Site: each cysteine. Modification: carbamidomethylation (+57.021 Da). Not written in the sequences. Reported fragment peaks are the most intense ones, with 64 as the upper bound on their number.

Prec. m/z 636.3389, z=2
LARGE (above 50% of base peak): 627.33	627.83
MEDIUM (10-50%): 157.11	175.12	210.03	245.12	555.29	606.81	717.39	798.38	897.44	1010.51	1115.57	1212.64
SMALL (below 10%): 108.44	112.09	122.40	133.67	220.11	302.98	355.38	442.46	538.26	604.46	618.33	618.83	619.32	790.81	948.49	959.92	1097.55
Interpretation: RPSVDENVISR
Estimated confidence: firm
Calculated mass: 1270.6630 Da
Share of listed intensity explained: 70%
Bonds covered: 6 of 10
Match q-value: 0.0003
Measured neutral mass: 1270.663 Da
Order not shown by the fragments: P2-D5, E6-N7
Matched peaks:
- 175.12: y(1)
- 717.39: y(6)
- 1115.57: y(10)
- 555.29: b(5)
- 798.38: b(7)
- 897.44: b(8)
- 1010.51: b(9)
- 1097.55: b(10)
- 157.11: y(1)-H2O
- 245.12: y(2)-NH3
- 538.26: b(5)-NH3
- 627.33: p-H2O++
- 627.83: p-NH3++
- 112.09: imm R-NH3

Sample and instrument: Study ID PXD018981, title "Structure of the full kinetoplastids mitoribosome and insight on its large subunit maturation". The study's record names Leishmania tarentolae and Trypanosoma cruzi cruzi. Proteins were subjected to digestion with trypsin. The instrument was Q Exactive.